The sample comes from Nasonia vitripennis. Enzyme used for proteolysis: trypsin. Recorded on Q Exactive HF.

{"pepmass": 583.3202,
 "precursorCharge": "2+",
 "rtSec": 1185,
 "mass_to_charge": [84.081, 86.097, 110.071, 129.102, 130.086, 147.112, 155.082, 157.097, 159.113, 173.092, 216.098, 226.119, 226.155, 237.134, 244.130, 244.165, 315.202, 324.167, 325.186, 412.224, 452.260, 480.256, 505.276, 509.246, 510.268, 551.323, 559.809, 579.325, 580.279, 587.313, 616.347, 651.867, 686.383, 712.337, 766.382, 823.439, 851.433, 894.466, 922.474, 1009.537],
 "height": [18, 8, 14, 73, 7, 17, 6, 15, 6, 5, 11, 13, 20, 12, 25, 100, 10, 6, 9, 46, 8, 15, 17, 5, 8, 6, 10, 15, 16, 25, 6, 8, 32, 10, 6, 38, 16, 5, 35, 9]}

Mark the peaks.
- 84.08: Imm-K-NH3
- 110.07: Imm-H
- 129.10: a2
- 130.09: y1-NH3
- 147.11: y1
- 157.10: b2
- 226.12: b3-H2O
- 226.16: y2-H2O
- 237.13: internal VH
- 244.13: b3
- 244.17: y2
- 315.20: y3
- 324.17: internal SVH
- 325.19: b4-H2O
- 412.22: y8^2
- 452.26: a5
- 480.26: b5
- 505.28: y10^2
- 510.27: b11^2
- 579.33: b6
- 587.31: y6
- 686.38: y7
- 823.44: y8
- 851.43: b9
- 922.47: b10
- 1009.54: y10

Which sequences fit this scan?
1) GVSVHVSNAAPK, probability 99%

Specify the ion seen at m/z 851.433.
The ion b9 accounts for m/z 851.433: the first 9 residues (GVSVHVSNA), charge 1+.